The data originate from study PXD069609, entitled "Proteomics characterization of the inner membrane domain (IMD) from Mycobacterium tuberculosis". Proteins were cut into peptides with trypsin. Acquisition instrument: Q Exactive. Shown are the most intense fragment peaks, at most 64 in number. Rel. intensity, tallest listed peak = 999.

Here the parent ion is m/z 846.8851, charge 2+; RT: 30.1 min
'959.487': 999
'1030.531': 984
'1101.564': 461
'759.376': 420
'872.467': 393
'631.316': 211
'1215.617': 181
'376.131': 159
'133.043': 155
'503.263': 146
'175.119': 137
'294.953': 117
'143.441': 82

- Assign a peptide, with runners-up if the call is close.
  TDC[+57.0215]TNAASLQQQAER [confident]

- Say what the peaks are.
  133.043 immonium C(cam), 175.119 y1, 376.131 int(C[+57.0215]TN), 503.263 y4, 631.316 y5, 759.376 y6, 872.467 y7, 959.487 y8, 1030.531 y9, 1101.564 y10, 1215.617 y11

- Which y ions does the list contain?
  y1, y4, y5, y6, y7, y8, y9, y10 and y11.

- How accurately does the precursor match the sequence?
  Error in ppm: +1.4 (calculated m/z 846.8839).

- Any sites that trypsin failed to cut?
  Missed sites: 0.